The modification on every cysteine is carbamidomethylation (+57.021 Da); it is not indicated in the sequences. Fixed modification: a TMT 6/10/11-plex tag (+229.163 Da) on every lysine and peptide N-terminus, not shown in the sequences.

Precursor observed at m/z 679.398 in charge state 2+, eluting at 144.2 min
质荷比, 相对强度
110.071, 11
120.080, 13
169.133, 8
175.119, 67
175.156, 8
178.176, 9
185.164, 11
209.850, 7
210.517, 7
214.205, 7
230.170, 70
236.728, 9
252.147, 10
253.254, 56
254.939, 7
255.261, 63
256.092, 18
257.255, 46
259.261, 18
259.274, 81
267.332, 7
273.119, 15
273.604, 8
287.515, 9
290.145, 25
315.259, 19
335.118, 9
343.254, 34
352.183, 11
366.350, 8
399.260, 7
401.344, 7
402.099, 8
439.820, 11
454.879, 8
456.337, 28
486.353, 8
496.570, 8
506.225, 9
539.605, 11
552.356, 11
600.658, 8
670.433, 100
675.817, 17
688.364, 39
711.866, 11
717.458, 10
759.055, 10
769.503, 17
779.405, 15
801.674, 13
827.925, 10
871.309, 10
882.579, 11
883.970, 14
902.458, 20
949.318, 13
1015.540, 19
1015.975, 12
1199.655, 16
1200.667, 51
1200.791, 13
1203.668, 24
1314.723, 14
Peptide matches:
1. LLVDVIGEDR, very high
Mods: only the fixed ones
Molecular formula: C57[13C]4H105N14[15N]O19
Monoisotopic mass: 1356.7816 Da
Intensity explained: 37%
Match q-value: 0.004
Protein's organism: Mytilus galloprovincialis
Measured neutral mass: 1356.781 Da
Fragment matches:
y1: 175.12
y2: 290.15
y6: 688.36
y8: 902.46
y9: 1015.54
b1: 343.25
b2: 456.34
b4: 670.43
b5: 769.50
b6: 882.58
y2-NH3: 273.12
a1: 315.26
tag ion: 230.17

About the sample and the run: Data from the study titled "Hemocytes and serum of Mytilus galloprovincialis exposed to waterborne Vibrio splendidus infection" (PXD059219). The sample derives from Mytilus galloprovincialis. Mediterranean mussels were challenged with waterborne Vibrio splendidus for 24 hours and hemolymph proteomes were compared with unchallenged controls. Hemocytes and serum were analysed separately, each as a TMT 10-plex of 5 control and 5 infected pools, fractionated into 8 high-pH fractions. Conditions of this sample: run type: fraction series; material: hemocytes; tmt mix: 5 control and 5 Vibrio splendidus infected pools; fraction: high pH fraction 4. The proteins underwent trypsin digestion. Measurements were performed with LTQ Orbitrap Elite as the instrument.